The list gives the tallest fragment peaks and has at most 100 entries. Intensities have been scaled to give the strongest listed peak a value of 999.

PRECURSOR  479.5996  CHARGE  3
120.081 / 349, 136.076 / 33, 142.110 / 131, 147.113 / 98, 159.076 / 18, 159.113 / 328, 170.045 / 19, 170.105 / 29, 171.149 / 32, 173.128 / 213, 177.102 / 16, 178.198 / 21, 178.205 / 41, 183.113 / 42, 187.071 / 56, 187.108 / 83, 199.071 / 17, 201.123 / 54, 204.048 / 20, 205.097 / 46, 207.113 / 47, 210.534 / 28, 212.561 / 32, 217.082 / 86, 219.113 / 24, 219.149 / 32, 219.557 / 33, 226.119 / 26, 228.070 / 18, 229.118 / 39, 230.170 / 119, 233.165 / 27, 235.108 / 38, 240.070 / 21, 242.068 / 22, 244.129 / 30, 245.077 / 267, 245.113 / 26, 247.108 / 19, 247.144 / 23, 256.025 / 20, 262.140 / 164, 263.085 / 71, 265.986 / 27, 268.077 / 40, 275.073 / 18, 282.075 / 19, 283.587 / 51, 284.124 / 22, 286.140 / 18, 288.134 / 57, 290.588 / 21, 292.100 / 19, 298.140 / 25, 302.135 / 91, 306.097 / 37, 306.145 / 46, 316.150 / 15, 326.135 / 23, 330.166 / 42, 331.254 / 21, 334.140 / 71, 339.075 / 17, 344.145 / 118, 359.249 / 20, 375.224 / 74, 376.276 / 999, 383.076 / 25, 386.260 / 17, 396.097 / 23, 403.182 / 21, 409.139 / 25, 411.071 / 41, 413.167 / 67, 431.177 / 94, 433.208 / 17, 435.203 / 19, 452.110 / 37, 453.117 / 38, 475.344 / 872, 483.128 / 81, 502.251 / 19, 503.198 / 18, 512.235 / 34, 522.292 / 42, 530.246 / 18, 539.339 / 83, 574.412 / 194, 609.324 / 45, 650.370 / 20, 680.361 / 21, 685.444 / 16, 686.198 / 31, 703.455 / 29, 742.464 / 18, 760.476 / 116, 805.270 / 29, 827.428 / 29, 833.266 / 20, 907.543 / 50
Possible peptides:
1. SVDEVFGEVVK[+229.1629]	99%
Modified residues: a TMT 6/10/11-plex tag on K11; Theoretical neutral mass: 1435.7762 Da; Precursor error: +0.6 ppm; Matched intensity: 64%; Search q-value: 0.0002; Protein match: UMP-CMP kinase (Cmpk1, Q9DBP5); Protein positions: 180-190; Precursor neutral mass: 1435.777 Da; Stretches of unproven order: S1-V2
Peak identities: y1 +K[+229.1629] (376.276) | y2 +V (475.344) | y3 +V (574.412) | y4 +E (703.455) | y5 +G (760.476) | y6 +F (907.543) | b2 +SV (187.108) | b3 +D (302.135) | b4 +E (431.177) | b5 +V (530.246) | y1-17 (359.249) | y4-18 (685.444) | y5-18 (742.464) | b3-18 (284.124) | b4-18 (413.167) | b5-18 (512.235) | a2 (159.113) | a4 (403.182) | a5 (502.251) | int GE-28 (159.076) | int FG-28 (177.102) | int GE (187.071) | int EV-28 (201.123) | int FG (205.097) | int DE-28 (217.082) | int VF-28 (219.149) | int EV (229.118) | int DE (245.077) | int VF (247.144) | int GEV (286.140) | int VDE-18 (326.135) | int FGE (334.140) | int VDE (344.145) | int EVFG (433.208) | imm F (120.081) | whole tag (230.170)

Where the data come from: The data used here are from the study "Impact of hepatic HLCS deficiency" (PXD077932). The sample was prepared from Mus musculus. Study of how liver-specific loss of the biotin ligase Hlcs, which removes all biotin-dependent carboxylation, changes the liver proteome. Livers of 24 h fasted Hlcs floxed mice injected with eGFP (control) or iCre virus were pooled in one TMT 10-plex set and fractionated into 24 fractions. Sample conditions: run type: fraction series; material: liver; genotype: Hlcs floxed; time: 24 h fasted; tmt mix: eGFP-injected control and iCre-injected Hlcs liver knockout; fraction: 22. Proteins were digested with trypsin. MS/MS on Orbitrap Fusion Lumos, fragmentation by HCD.